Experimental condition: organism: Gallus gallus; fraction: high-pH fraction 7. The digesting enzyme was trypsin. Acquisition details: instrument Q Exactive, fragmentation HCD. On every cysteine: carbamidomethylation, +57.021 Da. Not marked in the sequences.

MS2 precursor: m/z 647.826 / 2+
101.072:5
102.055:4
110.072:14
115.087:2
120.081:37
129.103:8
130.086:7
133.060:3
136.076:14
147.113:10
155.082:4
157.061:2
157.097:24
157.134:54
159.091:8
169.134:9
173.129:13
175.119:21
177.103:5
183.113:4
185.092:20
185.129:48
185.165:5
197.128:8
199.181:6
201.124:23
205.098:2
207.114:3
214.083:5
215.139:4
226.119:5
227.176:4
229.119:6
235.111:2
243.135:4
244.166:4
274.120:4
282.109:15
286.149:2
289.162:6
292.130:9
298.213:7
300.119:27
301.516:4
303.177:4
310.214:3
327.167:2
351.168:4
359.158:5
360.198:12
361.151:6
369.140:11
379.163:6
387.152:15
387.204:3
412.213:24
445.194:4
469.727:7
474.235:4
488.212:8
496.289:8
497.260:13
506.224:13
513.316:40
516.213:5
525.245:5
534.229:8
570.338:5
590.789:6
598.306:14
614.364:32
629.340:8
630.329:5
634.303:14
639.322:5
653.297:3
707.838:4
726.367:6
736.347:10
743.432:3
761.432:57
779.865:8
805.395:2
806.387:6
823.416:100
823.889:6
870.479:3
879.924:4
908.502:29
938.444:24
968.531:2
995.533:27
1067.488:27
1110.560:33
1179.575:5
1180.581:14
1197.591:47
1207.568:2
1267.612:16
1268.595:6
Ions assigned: 175.119 y1 +R, 303.177 y2 +Q, 513.316 y4 +PL, 614.364 y5 +T, 761.432 y6 +F, 908.502 y7 +F, 995.533 y8 +S, 1110.560 y9 +D, 1197.591 y10 +S, 185.092 b2 +PS, 300.119 b3 +D, 387.152 b4 +S, 286.149 y2-NH3, 496.289 y4-NH3, 1179.575 y10-H2O, 590.789 y10-NH3²⁺, 282.109 b3-H2O, 369.140 b4-H2O, 516.213 b5-H2O, 157.097 a2, 359.158 a4, 101.072 imm. Q, 120.081 imm. F
ID: PSDSFFTPLQR
Certainty: 99%
Close rivals: none
Chemical formula: C59H87N15O18 | Matched intensity: 39% | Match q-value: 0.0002 | Precursor neutral mass: 1293.637 Da | Order not shown by the fragments: P8-L9